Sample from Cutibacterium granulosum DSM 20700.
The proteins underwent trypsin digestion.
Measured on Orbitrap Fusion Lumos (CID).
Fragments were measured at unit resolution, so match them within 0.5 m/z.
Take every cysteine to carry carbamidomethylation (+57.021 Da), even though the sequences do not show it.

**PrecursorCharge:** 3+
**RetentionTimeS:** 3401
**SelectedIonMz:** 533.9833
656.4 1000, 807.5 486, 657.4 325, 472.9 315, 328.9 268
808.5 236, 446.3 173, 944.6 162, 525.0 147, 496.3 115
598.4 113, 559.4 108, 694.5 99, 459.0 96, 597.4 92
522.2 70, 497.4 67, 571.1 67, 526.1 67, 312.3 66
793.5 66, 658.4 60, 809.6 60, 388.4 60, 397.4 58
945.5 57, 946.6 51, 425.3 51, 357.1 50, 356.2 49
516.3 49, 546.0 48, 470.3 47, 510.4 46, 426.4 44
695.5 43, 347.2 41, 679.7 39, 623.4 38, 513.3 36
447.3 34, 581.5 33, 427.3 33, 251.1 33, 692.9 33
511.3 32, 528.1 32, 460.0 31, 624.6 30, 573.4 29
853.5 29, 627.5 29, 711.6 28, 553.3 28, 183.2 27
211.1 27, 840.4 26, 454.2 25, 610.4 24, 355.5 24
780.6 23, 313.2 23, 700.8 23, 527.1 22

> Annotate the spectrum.
y3 +TAR 347.2; y4 +V 446.3; y5 +L 559.4; y6 +P 656.4; y6^2 328.9; y7 +H 793.5; y7^2 397.4; y10^2 +AIL 546.0; y11^2 +E 610.4; b6 694.5; b7 +L 807.5; b8 +H 944.6; b8^2 472.9; b11^2 +PLV 627.5; b2-17 251.1; y4+i 447.3; y6+i 657.4; b6+i 695.5; b7+i 808.5; b8+i 945.5

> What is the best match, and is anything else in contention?
[-17.0265]-QRLEAILHPLVTAR, probability 0.99

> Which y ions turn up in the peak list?
y3, y4, y5, y6, y7, y10 and y11.

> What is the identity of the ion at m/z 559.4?
m/z: 559.4 | Ion: y5 | Description: the last 5 residues (LVTAR), charge 1+

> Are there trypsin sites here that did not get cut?
The enzyme failed to cut after R2, giving a count of 1.